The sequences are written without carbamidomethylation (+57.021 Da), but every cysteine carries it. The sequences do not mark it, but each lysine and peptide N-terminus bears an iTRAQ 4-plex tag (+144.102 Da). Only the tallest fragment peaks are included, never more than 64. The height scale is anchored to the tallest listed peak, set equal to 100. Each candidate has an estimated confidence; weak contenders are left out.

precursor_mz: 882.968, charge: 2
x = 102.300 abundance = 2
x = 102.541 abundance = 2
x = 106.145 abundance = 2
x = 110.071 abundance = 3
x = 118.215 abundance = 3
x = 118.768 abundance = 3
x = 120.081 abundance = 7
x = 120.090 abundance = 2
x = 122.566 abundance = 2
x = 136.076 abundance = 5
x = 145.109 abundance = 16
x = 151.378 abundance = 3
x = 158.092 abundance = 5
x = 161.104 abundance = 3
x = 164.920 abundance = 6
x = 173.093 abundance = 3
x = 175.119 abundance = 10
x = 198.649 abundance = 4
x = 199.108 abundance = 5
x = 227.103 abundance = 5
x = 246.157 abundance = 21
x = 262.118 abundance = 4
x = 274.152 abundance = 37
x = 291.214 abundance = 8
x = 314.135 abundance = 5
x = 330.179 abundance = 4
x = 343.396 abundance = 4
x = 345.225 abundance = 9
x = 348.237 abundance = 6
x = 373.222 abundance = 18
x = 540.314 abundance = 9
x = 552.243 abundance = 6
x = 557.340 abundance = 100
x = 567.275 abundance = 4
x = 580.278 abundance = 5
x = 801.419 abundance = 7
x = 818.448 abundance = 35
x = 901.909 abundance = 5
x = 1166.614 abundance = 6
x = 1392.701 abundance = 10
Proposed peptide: EVPESFFIDPLTAR, 0.90
Elemental formula: C79[13C]3H125N18[15N]O24; Explained intensity: 68%; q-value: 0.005; Observed mass: 1763.921 Da
Matched peaks: y1+ = 175.12, y2+ = 246.16, y5+ = 557.34, y10+ = 1166.61, y12+ = 1392.70, b1+ = 274.15, b2+ = 373.22, y1-NH3+ = 158.09, y3-NH3+ = 330.18, y5-NH3+ = 540.31, a2+ = 345.23, TA internal = 173.09, PE-CO internal = 199.11, PE internal = 227.10, PES internal = 314.14, immonium F = 120.08, intact tag = 145.11

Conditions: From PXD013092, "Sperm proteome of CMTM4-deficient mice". In terms of species, the sample is from Mus musculus. Recorded for this sample: material: sperm; itraq mix: Cmtm4 knockout and wild type. Digestion protease: trypsin. The measurements were made on Q Exactive.